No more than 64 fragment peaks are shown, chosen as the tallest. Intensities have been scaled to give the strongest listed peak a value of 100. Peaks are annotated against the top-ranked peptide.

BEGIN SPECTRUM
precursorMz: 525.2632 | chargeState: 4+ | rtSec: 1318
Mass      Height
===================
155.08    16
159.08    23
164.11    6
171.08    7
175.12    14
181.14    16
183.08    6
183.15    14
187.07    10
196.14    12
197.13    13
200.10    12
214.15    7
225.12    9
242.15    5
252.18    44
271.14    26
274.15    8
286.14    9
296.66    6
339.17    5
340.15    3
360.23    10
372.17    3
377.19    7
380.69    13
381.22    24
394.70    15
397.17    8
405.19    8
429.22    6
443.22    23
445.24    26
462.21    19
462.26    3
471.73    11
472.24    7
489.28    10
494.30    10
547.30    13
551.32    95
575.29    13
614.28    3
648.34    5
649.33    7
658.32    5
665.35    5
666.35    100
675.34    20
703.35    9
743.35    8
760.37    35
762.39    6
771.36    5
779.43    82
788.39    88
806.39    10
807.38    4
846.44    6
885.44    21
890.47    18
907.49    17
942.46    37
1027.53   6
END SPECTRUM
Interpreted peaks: 788.39 = y7, 942.46 = y9, 443.22 = y8(2+), 159.08 = a2, 885.44 = y8, 675.34 = y6, 462.21 = internal P(ox)GPHG, 394.70 = y7(2+), 175.12 = y1, 575.29 = internal P(ox)GPHGI, 471.73 = y9(2+), 489.28 = y4, 360.23 = y3, 187.07 = b2, 743.35 = b8-H2O, 405.19 = internal P(ox)GPH, 397.17 = internal EP(ox)GP, 771.36 = y7-NH3, 658.32 = y6-NH3, 372.17 = b8-H2O(2+), 614.28 = internal P(ox)GEEGK
First choice: GEP(ox)GPHGIQGPIGPP(ox)GEEGKR (0.30)

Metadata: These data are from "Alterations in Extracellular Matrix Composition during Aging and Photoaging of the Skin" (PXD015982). Source organism: Homo sapiens. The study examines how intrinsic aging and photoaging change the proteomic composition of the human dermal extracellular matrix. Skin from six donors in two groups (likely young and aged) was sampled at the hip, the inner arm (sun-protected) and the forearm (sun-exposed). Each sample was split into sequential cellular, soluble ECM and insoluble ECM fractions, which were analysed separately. Recorded for this sample: material: skin, hip. Protein digestion was performed with trypsin. What were the spectra measured on? LTQ Orbitrap Velos.